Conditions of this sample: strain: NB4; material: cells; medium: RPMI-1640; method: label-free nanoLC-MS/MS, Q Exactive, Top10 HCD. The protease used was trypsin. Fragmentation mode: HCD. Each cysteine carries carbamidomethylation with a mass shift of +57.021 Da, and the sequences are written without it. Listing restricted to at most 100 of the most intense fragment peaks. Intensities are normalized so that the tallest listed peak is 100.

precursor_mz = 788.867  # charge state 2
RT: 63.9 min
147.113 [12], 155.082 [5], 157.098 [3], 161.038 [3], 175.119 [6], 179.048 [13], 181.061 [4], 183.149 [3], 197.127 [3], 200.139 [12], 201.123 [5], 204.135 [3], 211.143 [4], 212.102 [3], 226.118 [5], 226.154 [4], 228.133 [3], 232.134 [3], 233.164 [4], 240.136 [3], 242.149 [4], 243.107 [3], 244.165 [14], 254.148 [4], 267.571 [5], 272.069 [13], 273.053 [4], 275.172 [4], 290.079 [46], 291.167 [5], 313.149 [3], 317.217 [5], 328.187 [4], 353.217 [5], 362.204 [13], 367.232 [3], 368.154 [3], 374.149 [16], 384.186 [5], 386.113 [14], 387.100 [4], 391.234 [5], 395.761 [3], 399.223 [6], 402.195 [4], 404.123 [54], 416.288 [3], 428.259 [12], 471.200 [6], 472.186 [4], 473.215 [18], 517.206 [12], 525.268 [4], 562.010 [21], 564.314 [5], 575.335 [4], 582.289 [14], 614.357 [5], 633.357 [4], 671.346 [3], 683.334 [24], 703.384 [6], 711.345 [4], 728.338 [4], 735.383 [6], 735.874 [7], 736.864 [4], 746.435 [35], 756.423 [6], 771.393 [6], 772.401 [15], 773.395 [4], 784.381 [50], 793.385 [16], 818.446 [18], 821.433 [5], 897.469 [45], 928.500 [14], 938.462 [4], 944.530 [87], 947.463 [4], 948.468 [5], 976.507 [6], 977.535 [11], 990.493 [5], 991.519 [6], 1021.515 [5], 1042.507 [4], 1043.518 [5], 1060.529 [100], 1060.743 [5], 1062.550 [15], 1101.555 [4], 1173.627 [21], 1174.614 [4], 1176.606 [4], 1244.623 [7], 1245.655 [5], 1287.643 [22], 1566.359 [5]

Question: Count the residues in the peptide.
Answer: The peptide has 14 residues.

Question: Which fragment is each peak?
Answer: y1 = 147.113 | internal NI-CO = 200.139 | internal NI = 228.133 | b2-H2O = 272.069 | b2-NH3 = 273.053 | b2 = 290.079 | y3 = 291.167 | y4 = 362.204 | y8-NH3++ = 384.186 | b3-H2O = 386.113 | b3-NH3 = 387.100 | b3 = 404.123 | b4 = 517.206 | y5 = 525.268 | y6 = 582.289 | y7 = 683.334 | y8 = 784.381 | y9 = 897.469 | y10-H2O = 1042.507 | y10-NH3 = 1043.518 | y10 = 1060.529 | y11 = 1173.627 | y12 = 1287.643

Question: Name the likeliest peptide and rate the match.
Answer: CQ(+0.98)NIYLTTGYAGSK, confident, 99%

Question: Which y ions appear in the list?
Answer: y1, y3, y4, y5, y6, y7, y8, y9, y10, y11 and y12.

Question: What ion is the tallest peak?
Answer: The annotation at m/z 1060.529 is y10, which stands for the last 10 residues (YLTTGYAGSK), charge 1+.

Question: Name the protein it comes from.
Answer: NF-kappa-B-repressing factor (NKRF, O15226), residues 246 to 259.

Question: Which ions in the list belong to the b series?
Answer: b2, b3 and b4.